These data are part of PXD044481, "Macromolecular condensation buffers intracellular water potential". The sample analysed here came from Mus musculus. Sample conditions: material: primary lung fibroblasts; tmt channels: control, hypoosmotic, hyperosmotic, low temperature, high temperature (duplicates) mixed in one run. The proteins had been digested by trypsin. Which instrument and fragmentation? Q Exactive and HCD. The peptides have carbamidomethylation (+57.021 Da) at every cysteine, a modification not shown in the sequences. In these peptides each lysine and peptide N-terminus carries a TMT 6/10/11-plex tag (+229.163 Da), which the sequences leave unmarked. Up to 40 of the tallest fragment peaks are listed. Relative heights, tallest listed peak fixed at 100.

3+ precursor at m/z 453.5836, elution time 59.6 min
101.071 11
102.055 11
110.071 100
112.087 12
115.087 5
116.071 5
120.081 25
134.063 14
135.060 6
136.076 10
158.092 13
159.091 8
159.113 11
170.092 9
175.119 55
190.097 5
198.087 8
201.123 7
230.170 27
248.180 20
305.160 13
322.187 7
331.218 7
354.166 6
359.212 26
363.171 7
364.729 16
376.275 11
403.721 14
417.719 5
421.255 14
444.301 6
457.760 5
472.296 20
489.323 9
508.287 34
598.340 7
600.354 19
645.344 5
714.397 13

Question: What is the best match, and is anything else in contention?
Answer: ELQNHSVFR, probability 0.99

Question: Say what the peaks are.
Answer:
ion	m/z
immonium Q	101.071
immonium E	102.055
immonium H	110.071
immonium R-NH3	112.087
immonium F	120.081
y1-NH3	158.092
y1	175.119
whole tag	230.170
y2-NH3	305.160
y2	322.187
a1	331.218
b1	359.212
b5-NH3²⁺	417.719
y3	421.255
a2	444.301
b2	472.296
y4	508.287
b3	600.354
y5	645.344
b4	714.397

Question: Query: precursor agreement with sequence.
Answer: Error in ppm: -1.2 (calculated m/z 453.5841).

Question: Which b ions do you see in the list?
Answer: b1, b2, b3 and b4.

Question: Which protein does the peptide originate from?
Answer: Chromodomain helicase DNA binding protein 8 (Chd8, F7AL76), residues 172 to 180.